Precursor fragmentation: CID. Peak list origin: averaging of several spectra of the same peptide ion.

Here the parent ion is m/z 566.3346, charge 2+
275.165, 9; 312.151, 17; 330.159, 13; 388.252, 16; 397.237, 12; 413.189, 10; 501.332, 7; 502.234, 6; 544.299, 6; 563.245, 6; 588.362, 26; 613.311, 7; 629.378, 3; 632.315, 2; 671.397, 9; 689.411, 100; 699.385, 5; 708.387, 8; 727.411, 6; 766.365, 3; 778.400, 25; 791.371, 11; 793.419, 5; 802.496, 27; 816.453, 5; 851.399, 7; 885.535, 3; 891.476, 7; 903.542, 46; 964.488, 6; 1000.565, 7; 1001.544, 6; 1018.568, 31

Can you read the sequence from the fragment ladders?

For precursor m/z 566.3346 and charge 2+: neutral mass 1130.655 Da.

y ladder, starting at 19.018 for water plus a proton, read from the C-terminus:
y2 275.165: +256.147 = a gap that could be K + Q
y3 388.252: +113.087 = L/I
y4 501.332: +113.080 = L/I
y5 588.362: +87.030 = S
y6 689.411: +101.049 = T
y7 802.496: +113.085 = L/I
y8 903.542: +101.046 = T
y9 1018.568: +115.026 = D
Last y ion to whole peptide (MH+): 113.09 = L/I

b series, N-terminal residue first, counted from a proton (1.007):
b? 330.159: +329.152 = a gap (residues unknown)
b? 544.299: +214.140 = a gap that could be L/I + T

Reading, N- to C-terminus: LDTLTSLL<256.147> (unresolved stretches are given as masses). Each L may be isoleucine.

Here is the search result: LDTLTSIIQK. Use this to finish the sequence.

QK weighs 256.154, for the gap of 256.147.
The whole peptide comes to 1130.655 Da, against 1130.655 measured.

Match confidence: 0.99
Peak annotations: 275.165 is y2 | 388.252 is y3 | 501.332 is y4 | 588.362 is y5 | 689.411 is y6 | 802.496 is y7 | 903.542 is y8 | 1018.568 is y9 | 330.159 is b3 | 544.299 is b5 | 671.397 is y6-18 | 885.535 is y8-18 | 1000.565 is y9-18 | 1001.544 is y9-17 | 312.151 is b3-18 | 613.311 is b6-18